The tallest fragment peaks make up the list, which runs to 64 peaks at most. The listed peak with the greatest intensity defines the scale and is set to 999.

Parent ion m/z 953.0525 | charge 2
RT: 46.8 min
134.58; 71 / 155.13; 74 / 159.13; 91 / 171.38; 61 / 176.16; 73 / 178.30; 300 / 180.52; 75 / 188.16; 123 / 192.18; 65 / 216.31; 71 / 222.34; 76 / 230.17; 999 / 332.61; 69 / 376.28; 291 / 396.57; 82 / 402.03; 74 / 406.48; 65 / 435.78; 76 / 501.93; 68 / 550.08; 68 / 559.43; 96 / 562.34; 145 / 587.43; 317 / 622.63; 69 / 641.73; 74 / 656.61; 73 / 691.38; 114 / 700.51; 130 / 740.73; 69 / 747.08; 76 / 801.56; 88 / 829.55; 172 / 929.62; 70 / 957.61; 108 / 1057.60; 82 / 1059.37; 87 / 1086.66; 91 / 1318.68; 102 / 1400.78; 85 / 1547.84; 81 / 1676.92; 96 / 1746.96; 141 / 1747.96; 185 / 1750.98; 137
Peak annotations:
ion	m/z
y1	376.28
y3	562.34
y4	691.38
y9	1318.68
b1	587.43
b2	700.51
b3	829.55
b4	957.61
b5	1086.66
b8	1400.78
a1	559.43
a3	801.56
a4	929.62
whole tag	230.17
Interpretation: [TMT6plex]-K[TMT6plex]LEQEQEGEK[TMT6plex] [high]
Molecular formula: C74[13C]12H144N17[15N]3O27 | Monoisotopic mass: 1904.0823 Da | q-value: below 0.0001 | Species: Mus musculus

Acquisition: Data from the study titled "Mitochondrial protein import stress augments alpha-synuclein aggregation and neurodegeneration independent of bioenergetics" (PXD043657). Organism: Mus musculus. The sample: material: spinal cord, Triton X-100 insoluble fraction; extract: 0.5% Triton X-100 insoluble fraction. The protease here was trypsin. What were the spectra measured on? Orbitrap Fusion Lumos.